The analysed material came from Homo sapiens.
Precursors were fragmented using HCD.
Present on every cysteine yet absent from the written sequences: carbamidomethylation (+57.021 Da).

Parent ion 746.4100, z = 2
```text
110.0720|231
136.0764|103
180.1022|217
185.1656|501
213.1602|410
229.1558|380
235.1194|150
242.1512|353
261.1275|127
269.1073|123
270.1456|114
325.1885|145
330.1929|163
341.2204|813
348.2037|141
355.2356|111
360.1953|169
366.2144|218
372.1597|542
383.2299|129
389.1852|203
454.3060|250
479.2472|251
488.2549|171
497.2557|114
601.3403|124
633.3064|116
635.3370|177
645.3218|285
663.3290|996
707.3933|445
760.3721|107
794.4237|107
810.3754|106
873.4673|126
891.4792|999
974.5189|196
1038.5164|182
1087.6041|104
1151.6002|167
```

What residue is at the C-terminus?
Leucine or isoleucine (L/I).

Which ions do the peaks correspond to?
m/z 229.1558: y2
m/z 366.2144: y3
m/z 497.2557: y4
m/z 707.3933: y6
m/z 794.4237: y7
m/z 891.4792: y8
m/z 1038.5164: y9
m/z 1151.6002: y10
m/z 213.1602: b2
m/z 341.2204: b3
m/z 454.3060: b4
m/z 601.3403: b5
m/z 348.2037: y3-H2O
m/z 479.2472: y4-H2O
m/z 873.4673: y8-H2O
m/z 974.5189: y9-CH4SO
m/z 1087.6041: y10-CH4SO
m/z 185.1656: a2
m/z 235.1194: internal HP
m/z 242.1512: internal IQ
m/z 261.1275: internal LM[+15.9949]
m/z 269.1073: internal MH
m/z 355.2356: internal IQL
m/z 389.1852: internal QLM[+15.9949]
m/z 663.3290: internal PSPIMH
m/z 110.0720: H immonium

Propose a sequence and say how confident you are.
VIQLM[+15.9949]PSPIMHPL
Match probability: 99%

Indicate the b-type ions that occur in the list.
b2, b3, b4 and b5.

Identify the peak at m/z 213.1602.
m/z 213.1602 is assigned as b2, that is, the first 2 residues (VI), charge 1+.

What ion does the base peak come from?
The ion y8 gives the peak at m/z 891.4792; it corresponds to the last 8 residues (PSPIMHPL), charge 1+.